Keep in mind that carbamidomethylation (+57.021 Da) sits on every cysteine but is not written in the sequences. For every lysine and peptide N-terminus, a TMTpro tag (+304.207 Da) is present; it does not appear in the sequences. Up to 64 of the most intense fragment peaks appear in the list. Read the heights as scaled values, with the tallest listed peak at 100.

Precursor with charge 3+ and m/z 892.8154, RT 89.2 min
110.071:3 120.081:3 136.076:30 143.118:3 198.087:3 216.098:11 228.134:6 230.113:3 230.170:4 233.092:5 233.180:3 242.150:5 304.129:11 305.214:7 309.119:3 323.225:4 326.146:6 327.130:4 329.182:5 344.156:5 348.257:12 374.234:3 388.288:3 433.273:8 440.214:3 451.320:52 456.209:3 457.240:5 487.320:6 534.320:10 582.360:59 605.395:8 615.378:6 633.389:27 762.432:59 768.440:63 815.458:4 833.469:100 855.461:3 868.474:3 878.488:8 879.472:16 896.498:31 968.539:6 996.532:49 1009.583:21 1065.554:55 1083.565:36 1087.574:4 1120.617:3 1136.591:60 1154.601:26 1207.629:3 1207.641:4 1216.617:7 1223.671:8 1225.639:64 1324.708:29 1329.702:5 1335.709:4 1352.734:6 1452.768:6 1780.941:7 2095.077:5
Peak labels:
451.320 → y1
582.360 → y2
768.440 → y3
896.498 → y4
1009.583 → y5
1352.734 → y8
433.273 → b1
534.320 → b2
633.389 → b3
762.432 → b4
833.469 → b5
996.532 → b6
1083.565 → b7
1154.601 → b8
1225.639 → b9
1324.708 → b10
1452.768 → b11
1780.941 → b14
2095.077 → b16
878.488 → y4-H2O
879.472 → y4-NH3
1120.617 → y6-NH3
1207.641 → y7-NH3
1335.709 → y8-NH3
615.378 → b3-H2O
815.458 → b5-H2O
1065.554 → b7-H2O
1136.591 → b8-H2O
1207.629 → b9-H2O
605.395 → a3
968.539 → a6
198.087 → int(QS-H2O)
216.098 → int(QS)
228.134 → int(VQ)
230.113 → int(SAA)
242.150 → int(QL)
326.146 → int(QSQ-H2O)
329.182 → int(SQL)
344.156 → int(QSQ)
457.240 → int(QSQL)
136.076 → imm Y
305.214 → whole tag
Leading candidate: QTVEAYSAAVQSQLQWMK, 99%
PTMs: only the fixed ones
Intensity explained: 90%
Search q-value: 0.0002
From protein: Microtubule-actin cross-linking factor 1 (Macf1, D3ZHV2)
Location: 755-772
Organism: Rattus norvegicus
Precursor neutral mass: 2675.424 Da

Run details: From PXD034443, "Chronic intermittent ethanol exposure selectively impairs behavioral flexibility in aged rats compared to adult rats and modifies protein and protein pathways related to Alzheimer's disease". The biological material was derived from Rattus norvegicus. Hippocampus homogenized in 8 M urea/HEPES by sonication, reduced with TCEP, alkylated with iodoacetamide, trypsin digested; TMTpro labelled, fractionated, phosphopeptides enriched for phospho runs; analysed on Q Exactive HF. Recorded for this sample: material: hippocampus; time: aged (70 weeks old at start); tmt mix: ethanol gavage and water gavage rats; fraction: 12. Peptides were produced with trypsin as the protease. Instrument: Q Exactive HF.